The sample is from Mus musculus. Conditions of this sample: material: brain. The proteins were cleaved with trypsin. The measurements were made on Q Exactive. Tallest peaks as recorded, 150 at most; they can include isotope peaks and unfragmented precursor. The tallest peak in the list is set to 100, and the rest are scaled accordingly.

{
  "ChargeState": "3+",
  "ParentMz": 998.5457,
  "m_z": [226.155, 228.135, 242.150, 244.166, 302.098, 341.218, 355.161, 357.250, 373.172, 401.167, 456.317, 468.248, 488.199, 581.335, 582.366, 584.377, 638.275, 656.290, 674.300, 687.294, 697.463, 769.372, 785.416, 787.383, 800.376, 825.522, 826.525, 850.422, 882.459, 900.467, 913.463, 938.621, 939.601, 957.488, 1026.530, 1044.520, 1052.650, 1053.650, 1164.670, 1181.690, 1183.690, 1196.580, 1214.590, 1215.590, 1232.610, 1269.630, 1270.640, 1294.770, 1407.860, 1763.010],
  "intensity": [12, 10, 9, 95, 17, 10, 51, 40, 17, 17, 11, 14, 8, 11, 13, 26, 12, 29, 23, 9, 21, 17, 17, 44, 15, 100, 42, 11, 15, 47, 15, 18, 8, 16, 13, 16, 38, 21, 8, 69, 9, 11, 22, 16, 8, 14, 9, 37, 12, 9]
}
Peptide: N(deam)EGVSSVLLGSSTPEQLIENLGAIQVLPK
Estimated confidence: probable, 90%
Also possible: none found
Calculated monoisotopic mass: 2992.5968 Da
Error: +6.2 ppm
Bond coverage: 19 of 28
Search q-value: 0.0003
Protein match: Voltage-gated potassium channel subunit beta-1 (Kcnab1, P63143)
Position in protein: 348-376
Peak labels: 226.155: y2-H2O+, 228.135: internal-NL, 242.150: internal-QL, 244.166: y2+, 302.098: b3+, 341.218: internal-IQV, 355.161: internal-PEQ, 357.250: y3+, 373.172: a4+, 401.167: b4+, 456.317: y4+, 468.248: internal-PEQL, 488.199: b5+, 584.377: y5+, 656.290: b7-H2O+, 674.300: b7+, 697.463: y6+, 769.372: b8-H2O+, 787.383: b8+, 825.522: y8+, 826.525: y8+ isotope, 882.459: b9-H2O+, 900.467: b9+, 957.488: b10+, 1044.520: b11+, 1052.650: y10+, 1053.650: y10+ isotope, 1164.670: y11-NH3+, 1181.690: y11+, 1214.590: b13-H2O+, 1215.590: b13-H2O+ isotope, 1232.610: b13+, 1294.770: y12+, 1407.860: y13+